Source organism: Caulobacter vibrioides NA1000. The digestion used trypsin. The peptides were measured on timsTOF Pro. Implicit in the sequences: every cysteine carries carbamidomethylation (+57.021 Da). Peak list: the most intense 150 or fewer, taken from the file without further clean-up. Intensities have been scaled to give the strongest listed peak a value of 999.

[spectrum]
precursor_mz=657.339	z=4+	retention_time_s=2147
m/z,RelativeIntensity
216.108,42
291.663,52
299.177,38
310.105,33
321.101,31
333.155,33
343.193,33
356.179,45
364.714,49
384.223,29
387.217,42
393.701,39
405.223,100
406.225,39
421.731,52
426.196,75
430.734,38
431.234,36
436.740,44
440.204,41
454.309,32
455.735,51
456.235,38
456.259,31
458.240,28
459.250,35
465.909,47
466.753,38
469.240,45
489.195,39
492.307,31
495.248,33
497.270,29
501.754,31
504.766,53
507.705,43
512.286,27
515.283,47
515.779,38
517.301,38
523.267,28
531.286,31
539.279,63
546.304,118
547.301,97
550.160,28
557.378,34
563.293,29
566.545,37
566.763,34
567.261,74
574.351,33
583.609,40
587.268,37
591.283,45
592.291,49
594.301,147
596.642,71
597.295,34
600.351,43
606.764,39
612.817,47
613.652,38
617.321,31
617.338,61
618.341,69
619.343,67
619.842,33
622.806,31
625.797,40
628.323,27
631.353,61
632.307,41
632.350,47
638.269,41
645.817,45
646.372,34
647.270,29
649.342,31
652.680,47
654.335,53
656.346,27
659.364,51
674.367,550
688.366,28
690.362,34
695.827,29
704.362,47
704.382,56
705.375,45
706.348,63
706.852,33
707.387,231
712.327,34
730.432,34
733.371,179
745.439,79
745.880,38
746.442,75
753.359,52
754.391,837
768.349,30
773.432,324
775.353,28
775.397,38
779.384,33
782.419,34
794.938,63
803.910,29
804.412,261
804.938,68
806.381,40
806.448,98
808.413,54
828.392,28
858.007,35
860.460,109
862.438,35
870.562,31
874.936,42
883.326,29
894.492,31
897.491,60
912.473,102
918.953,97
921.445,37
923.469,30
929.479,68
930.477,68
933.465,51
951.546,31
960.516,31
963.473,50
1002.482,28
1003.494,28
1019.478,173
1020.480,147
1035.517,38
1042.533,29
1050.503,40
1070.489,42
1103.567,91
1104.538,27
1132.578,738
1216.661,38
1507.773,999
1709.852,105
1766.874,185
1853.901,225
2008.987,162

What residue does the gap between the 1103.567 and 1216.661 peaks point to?
Here the gap is 113.094, a match for leucine or isoleucine (L/I) with its residue mass of 113.084.

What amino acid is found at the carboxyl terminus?
Residue: lysine (K).

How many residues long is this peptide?
Length: 26 residues.

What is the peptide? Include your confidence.
KFAQAAGVSCVPGHIGEIADTAEAVK
How sure: 0.99
Close rivals: none

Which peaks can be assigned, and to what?
517.301 [y5] | 618.341 [y6 +T] | 733.371 [y7 +D] | 804.412 [y8 +A] | 459.250 [y9^2+ +I] | 1103.567 [y11 +GE] | 1216.661 [y12 +I] | 1507.773 [y15 +PGH] | 754.391 [y15^2+] | 1766.874 [y17 +CV] | 1853.901 [y18 +S] | 546.304 [b5] | 617.338 [b6 +A] | 674.367 [b7 +G] | 773.432 [b8 +V] | 387.217 [b8^2+] | 860.460 [b9 +S] | 430.734 [b9^2+] | 1709.852 [b17] | 2008.987 [b20 +IAD] | 393.701 [y8-H2O^2+] | 745.880 [y15-NH3^2+] | 874.936 [y17-H2O^2+] | 918.953 [y18-NH3^2+] | 458.240 [b4-NH3] | 421.731 [b9-H2O^2+] | 1002.482 [b10-H2O] | 501.754 [b10-H2O^2+] | 628.323 [b13-H2O^2+] | 745.439 [a8] | 405.223 [internal-PGHI] | 406.225 [internal-PGHI isotope] | 431.234 [b9^2+ isotope] | 746.442 [a8 isotope] | 1003.494 [b10-H2O isotope]